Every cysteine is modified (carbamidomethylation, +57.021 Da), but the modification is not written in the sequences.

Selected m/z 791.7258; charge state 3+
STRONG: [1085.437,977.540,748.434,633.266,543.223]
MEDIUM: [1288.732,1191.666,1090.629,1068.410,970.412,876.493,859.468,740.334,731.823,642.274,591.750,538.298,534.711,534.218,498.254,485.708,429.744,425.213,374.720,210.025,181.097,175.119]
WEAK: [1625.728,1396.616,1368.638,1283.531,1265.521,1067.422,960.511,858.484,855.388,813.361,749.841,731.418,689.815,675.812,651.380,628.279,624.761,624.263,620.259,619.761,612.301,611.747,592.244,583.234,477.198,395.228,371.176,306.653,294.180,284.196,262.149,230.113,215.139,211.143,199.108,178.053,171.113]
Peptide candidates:
1. RFGHNENDDPTITQPLIYSR	99%
Modified residues: none | Formula: C103H157N31O34 | Mass error: +2.0 ppm | Share of listed intensity explained: 90% | Cleavages seen: 16 of 19 | Measured neutral mass: 2372.156 Da | Residues whose order the peaks leave open: R1-H4
Fragment annotation:
- internal PT-CO, 171.11
- y1, 175.12
- internal PT-H2O, 181.10
- internal PT, 199.11
- internal PL, 211.14
- internal TI, 215.14
- internal TQ, 230.11
- y2, 262.15
- b5++, 306.65
- b6++, 371.18
- y6++, 374.72
- y3, 425.21
- y7-H2O++, 429.74
- b8-NH3++, 477.20
- b8++, 485.71
- b4, 498.25
- b9-H2O++, 534.22
- b9-NH3++, 534.71
- y4, 538.30
- b9++, 543.22
- b10-NH3++, 583.23
- b10++, 591.75
- b5, 612.30
- b11-H2O++, 633.27
- b11++, 642.27
- y5, 651.38
- b12-H2O++, 689.82
- y6-NH3, 731.42
- b13-H2O++, 740.33
- y6, 748.43
- b14++, 813.36
- b7, 855.39
- y7-H2O, 858.48
- y7-NH3, 859.47
- y7, 876.49
- y8-NH3, 960.51
- b8, 970.41
- y8, 977.54
- b9-H2O, 1067.42
- b9-NH3, 1068.41
- b9, 1085.44
- y9, 1090.63
- y10, 1191.67
- b11-H2O, 1265.52
- b11, 1283.53
- y11, 1288.73
- b12, 1396.62
- b14, 1625.73

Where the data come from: Species in the dataset: Leishmania tarentolae and Trypanosoma cruzi cruzi. Digestion of the proteins employed trypsin. These spectra were measured on Q Exactive.